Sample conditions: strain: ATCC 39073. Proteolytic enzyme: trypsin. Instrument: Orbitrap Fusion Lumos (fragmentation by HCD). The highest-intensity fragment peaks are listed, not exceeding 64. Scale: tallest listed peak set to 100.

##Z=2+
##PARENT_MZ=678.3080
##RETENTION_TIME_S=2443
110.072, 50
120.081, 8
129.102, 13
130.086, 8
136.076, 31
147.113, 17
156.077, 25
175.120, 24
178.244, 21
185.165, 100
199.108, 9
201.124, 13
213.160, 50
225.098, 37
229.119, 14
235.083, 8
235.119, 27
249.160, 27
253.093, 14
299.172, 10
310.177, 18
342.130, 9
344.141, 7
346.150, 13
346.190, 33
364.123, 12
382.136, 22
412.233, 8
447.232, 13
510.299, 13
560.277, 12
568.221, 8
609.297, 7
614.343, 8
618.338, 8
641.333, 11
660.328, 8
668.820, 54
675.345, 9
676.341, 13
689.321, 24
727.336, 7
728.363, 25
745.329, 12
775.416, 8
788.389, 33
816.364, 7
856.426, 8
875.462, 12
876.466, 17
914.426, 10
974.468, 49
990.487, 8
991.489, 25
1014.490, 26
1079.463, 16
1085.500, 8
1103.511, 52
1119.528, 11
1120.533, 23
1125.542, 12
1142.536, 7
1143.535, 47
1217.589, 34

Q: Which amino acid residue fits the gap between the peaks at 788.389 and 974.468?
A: Subtraction gives 186.079, which matches the residue mass of tryptophan (W) (186.079).

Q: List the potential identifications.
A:
1. DHEWVEVDGNR | 0.90

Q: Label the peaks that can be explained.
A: {"110.072": "immonium H", "175.120": "y1", "225.098": "a2", "235.083": "b2-H2O", "253.093": "b2", "364.123": "b3-H2O", "382.136": "b3", "560.277": "y5", "689.321": "y6", "788.389": "y7", "974.468": "y8", "1085.500": "y9-H2O", "1103.511": "y9"}

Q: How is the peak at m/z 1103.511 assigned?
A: mz=1103.511; ion=y9; description=the last 9 residues (EWVEVDGNR), charge 1+